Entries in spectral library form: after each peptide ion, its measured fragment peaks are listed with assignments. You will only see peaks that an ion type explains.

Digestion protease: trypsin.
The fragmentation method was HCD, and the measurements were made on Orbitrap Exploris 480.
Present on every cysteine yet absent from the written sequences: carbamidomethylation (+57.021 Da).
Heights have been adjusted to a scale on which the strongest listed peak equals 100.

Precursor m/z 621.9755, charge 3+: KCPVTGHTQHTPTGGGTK
110.071 11 imm. H
129.102 100 y1-H2O
133.043 16 imm. C(cam)
147.113 7 y1
169.133 11 internal PV-CO
197.129 5 internal PV
271.123 16 b2-H2O
272.107 19 b2-NH3
289.133 31 b2
357.159 6 internal CPV
419.224 10 y5
492.257 7 internal PVTGH
520.269 6 y6
611.301 6 y12++
616.301 6 precursor-NH3+++
617.325 53 y7
639.813 8 y13++
681.331 9 y14-H2O++
690.336 23 y14++
718.372 19 y8
739.870 8 y15++
779.391 28 y16-H2O++
788.396 85 y16++
837.419 5 y9-H2O
855.431 14 y9
859.411 7 b17++
859.906 9 y17-NH3++
868.412 11 y17++
983.490 5 y10
1084.538 12 y11
1379.670 6 y14
Match probability: 99%

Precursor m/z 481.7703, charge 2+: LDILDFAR
120.081 50 imm. F
158.092 6 y1-NH3
175.119 31 y1
199.180 15 internal IL-CO
201.123 45 a2
227.175 6 internal IL
229.118 51 b2
229.130 6 y2-NH3
246.156 6 y2
342.202 13 b3
376.196 6 y3-NH3
393.224 60 y3
491.224 6 y4-NH3
508.251 74 y4
604.307 5 y5-NH3
621.335 100 y5
734.419 70 y6
849.446 67 y7
Match probability: 99%